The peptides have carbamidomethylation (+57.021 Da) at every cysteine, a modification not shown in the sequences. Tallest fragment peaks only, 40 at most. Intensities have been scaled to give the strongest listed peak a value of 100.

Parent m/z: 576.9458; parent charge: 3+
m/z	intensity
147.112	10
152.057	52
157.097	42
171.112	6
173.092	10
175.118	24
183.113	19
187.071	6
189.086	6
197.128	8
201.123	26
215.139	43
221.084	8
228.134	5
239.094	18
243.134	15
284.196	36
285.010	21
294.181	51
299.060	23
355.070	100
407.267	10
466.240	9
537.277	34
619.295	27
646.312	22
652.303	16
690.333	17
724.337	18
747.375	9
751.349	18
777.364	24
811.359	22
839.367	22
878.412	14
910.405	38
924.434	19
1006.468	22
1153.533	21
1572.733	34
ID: GVAPNHFQTSAGNCLR [confident, 99%]
Formula: C72H113N25O23S
Share of listed intensity explained: 27%
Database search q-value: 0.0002
From protein: Small ribosomal subunit protein eS19 (rps-19, O18650)
Location: 86-101
Measured neutral mass: 1727.816 Da
Stretches of unproven order: G1-V2, P4-H6, G12-L15
Interpreted peaks: 157.097 b2, 175.118 y1, 228.134 b3, 619.295 y5, 690.333 y6, 751.349 y13^2, 777.364 y7, 878.412 y8, 1006.468 y9, 1153.533 y10, 1572.733 y14

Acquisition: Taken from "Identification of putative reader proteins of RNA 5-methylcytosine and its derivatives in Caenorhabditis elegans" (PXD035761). This one is from Caenorhabditis elegans. Conditions of this sample: material: whole worm lysate, RNA bait pulldown; time: gravid adult; medium: NGM plates with E. coli HB101. Peptides were generated by digestion with trypsin. The instrument in this experiment was Q Exactive. Multiply charged fragments may be listed at their singly charged m/z, since the data were charge-deconvoluted.